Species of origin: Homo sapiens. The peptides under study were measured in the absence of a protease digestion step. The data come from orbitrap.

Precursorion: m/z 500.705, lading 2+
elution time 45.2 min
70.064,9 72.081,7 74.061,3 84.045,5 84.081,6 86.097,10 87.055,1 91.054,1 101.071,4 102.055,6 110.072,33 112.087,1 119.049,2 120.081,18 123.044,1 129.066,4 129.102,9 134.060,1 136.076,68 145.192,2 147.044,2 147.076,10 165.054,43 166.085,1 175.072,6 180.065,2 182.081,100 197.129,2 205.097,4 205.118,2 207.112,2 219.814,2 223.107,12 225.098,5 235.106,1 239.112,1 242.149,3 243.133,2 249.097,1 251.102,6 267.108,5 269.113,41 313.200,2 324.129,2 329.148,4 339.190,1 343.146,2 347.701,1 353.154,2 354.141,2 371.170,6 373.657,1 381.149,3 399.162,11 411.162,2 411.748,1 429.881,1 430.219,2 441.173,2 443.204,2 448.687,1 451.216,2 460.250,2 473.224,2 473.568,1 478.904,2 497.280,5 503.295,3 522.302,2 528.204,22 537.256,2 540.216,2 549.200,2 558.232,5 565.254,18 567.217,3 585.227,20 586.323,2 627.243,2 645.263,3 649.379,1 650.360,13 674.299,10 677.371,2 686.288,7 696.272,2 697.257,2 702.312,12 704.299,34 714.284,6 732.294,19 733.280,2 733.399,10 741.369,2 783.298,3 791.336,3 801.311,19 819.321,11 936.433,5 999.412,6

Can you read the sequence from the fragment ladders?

Precursor record: m/z 500.705 | charge 2+ | neutral mass 999.395 Da.

For the b series, read from the N-terminus and start from a proton (1.007):
b2 175.072: +174.065 = maybe A + C, or S + S; order not shown
b4 399.162: +224.090 = maybe H + S; order not shown
b5 528.204: +129.042 = E
b6 585.227: +57.023 = G
b7 732.294: +147.067 = F
b8 819.321: +87.027 = S
Last b ion to MH+ minus water: 163.07 = Y

These singly charged ions give only part of the sequence: [174.065][224.090]EGFSY.

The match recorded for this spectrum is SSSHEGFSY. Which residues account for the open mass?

SS accounts for the 174.065 gap (calc. 174.064).
SH accounts for the 224.090 gap (calc. 224.091).
Calculated mass 999.393 Da; observed 999.395 Da.

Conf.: near certain, 99%
Peak labels:
182.08,y1
269.11,y2
175.07,b2
399.16,b4
528.20,b5
585.23,b6
732.29,b7
819.32,b8
251.10,y2-H2O
381.15,b4-H2O
567.22,b6-H2O
714.28,b7-H2O
801.31,b8-H2O
147.08,a2
371.17,a4
704.30,a7
791.34,a8
205.10,GF internal
207.11,FS-CO internal
225.10,SH internal
235.11,FS internal
239.11,HE-CO internal
249.10,HE-H2O internal
267.11,HE internal
324.13,HEG internal
354.14,SHE internal
411.16,SHEG internal
441.17,SSHE internal
84.05,E-H2O immonium
102.06,E immonium
110.07,H immonium
120.08,F immonium
136.08,Y immonium